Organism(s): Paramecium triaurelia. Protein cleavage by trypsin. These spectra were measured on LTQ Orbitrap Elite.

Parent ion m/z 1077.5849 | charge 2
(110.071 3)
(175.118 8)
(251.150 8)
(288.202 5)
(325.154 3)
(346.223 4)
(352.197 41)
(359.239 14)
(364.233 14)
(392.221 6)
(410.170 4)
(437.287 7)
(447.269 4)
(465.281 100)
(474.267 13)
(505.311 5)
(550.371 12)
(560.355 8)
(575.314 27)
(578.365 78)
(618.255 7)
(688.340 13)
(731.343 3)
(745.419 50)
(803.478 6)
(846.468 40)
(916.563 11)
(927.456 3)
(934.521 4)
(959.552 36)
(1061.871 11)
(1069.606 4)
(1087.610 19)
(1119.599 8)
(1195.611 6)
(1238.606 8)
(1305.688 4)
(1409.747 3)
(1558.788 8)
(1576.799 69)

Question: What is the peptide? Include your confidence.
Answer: TIHLIPQLC(triox)QLTGLTDAIR, probable, 90%

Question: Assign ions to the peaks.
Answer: 465.281 b4, 578.365 b5, 1576.799 y14, 745.419 y7, 352.197 b3, 846.468 y8, 959.552 y9, 575.314 y5, 1087.610 y10, 359.239 y3, 364.233 IHL internal, 474.267 y4, 550.371 a5, 916.563 b8, 1238.606 y11, 1558.788 y14-H2O, 251.150 IH internal, 560.355 b5-H2O, 175.118 y1, 618.255 PQLC(triox)Q internal, 437.287 a4, 803.478 b7, 1195.611 b10, 288.202 y2, 447.269 b4-H2O, 1069.606 y10-H2O, 731.343 PQLC(triox)QL internal, 1409.747 b12, 110.071 Imm-H